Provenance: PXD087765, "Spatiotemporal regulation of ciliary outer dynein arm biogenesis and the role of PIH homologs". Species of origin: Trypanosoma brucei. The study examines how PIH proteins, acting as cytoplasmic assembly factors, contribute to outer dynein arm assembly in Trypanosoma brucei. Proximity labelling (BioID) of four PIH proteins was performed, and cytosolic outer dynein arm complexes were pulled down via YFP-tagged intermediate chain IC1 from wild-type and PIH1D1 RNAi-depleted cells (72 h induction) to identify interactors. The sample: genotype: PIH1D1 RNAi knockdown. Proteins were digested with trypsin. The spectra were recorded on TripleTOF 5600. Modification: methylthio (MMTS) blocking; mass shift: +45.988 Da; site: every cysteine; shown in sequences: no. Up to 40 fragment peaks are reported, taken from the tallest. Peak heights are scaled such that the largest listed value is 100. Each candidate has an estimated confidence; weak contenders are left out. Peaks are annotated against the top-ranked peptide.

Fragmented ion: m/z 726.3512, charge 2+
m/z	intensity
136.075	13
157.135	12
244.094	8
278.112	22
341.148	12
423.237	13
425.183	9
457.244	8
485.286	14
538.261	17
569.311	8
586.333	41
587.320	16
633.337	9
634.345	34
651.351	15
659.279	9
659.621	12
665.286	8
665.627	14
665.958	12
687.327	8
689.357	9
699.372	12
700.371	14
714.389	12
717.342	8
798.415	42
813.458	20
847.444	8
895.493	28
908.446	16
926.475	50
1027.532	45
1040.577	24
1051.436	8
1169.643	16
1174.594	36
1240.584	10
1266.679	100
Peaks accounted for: 423.237 y(3); 538.261 y(4); 651.351 y(5); 798.415 y(6); 926.475 y(7); 1027.532 y(8); 1174.594 y(9); 278.112 b(2); 425.183 b(3); 633.337 y(5)-H2O; 717.342 parent-H2O 2+; 136.075 imm(Y)
Interpretation: YNFTQFLDFTR [high]
PTMs: none | Bond coverage: 7 of 10 | Source protein: FYVE-type domain-containing protein (Tb07.6C8.230, Q57UC6) | Position in protein: 318-328 | Residues whose order the peaks leave open: Y1-N2, F9-R11